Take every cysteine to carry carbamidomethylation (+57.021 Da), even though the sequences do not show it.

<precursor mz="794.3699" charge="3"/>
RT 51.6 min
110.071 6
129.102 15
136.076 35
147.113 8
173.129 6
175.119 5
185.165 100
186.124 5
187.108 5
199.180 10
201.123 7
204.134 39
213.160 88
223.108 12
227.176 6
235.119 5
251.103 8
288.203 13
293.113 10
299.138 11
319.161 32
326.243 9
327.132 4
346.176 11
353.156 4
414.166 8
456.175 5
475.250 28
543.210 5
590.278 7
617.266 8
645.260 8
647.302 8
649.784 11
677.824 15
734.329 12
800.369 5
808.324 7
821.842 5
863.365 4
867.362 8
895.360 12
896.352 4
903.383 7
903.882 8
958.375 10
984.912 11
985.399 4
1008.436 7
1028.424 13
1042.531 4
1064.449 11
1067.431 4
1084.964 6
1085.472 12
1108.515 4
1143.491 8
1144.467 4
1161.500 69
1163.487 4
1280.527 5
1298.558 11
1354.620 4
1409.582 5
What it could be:
1) VLLSYYESQHPSNESGDGVDGK | confident
Modifications: none | Elemental formula: C102H153N27O39 | Monoisotopic mass: 2380.0819 Da | Precursor error: +2.5 ppm | Share of listed intensity explained: 82% | Bonds covered: 15 of 21 | Taxon: Homo sapiens | Residues the ladder does not order: V1-L2, Y6-Q9, S12-N13, G18-V19
Fragment annotation: a(2) at 185.165, b(2) at 213.160, y(12) at 1161.500, y(2) at 204.134, Y immonium at 136.076, y(3) at 319.161, y(5) at 475.250, y(1)-H2O at 129.102, y(19)²⁺ at 1028.424, y(8) at 734.329, y(20)²⁺ 13C at 1085.472, internal SY-CO at 223.108, y(11) at 1064.449, y(13) at 1298.558, internal YY-CO at 299.138, y(13)²⁺ at 649.784, y(18)²⁺ at 984.912, internal YE at 293.113, internal LL-CO at 199.180, b(3) at 326.243, y(12)-H2O at 1143.491, internal SY at 251.103, y(1) at 147.113, y(17)²⁺ 13C at 903.882, internal SYY at 414.166, y(7) at 647.302, internal LS at 201.123, y(17)²⁺ at 903.383, y(6) at 590.278, internal LL at 227.176, y(20)²⁺ at 1084.964, H immonium at 110.071, internal LS-CO at 173.129, internal SYYE at 543.210, y(2)-H2O at 186.124, y(14)-NH3 at 1409.582, internal HP at 235.119, internal YYE at 456.175, y(2)-NH3 at 187.108, internal SQH at 353.156, y(12)-NH3 at 1144.467, internal YY at 327.132, y(9) at 863.365

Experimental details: The sample analysed here came from Homo sapiens. Sample conditions: clinical group: histologically normal; time: adult; material: gallbladder; extract: basic reversed-phase peptide fractionation; method: basic reversed-phase fractionation, LTQ Orbitrap Elite; fraction: 13. The digesting enzyme was trypsin. Fragmentation mode: HCD.